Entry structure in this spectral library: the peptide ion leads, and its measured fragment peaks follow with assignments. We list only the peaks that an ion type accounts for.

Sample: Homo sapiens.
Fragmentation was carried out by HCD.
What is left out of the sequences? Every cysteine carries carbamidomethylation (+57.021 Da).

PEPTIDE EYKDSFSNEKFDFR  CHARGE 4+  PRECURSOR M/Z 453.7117
* '120.081','1000' "F immonium"
* '322.186','744' "y2"
* '175.118','202' "y1"
* '584.281','185' "y4"
* '605.255','177' "b5-H2O"
* '136.075','168' "Y immonium"
* '521.750','118' "y8++"
* '202.082','118' "int. SN"
* '712.373','104' "y5"
* '437.214','93' "y3"
* '518.223','85' "b4-H2O"
* '331.161','59' "int. KDS"
* '841.415','56' "y6"
* '478.234','55' "y7++"
* '207.112','55' "int. SF-CO"
* '303.132','54' "b5-H2O++"
* '305.159','43' "y2-NH3"
* '412.207','41' "y6-H2O++"
* '469.722','39' "y7-NH3++"
* '235.106','36' "int. SF"
* '158.092','28' "y1-NH3"
Estimated confidence: 99%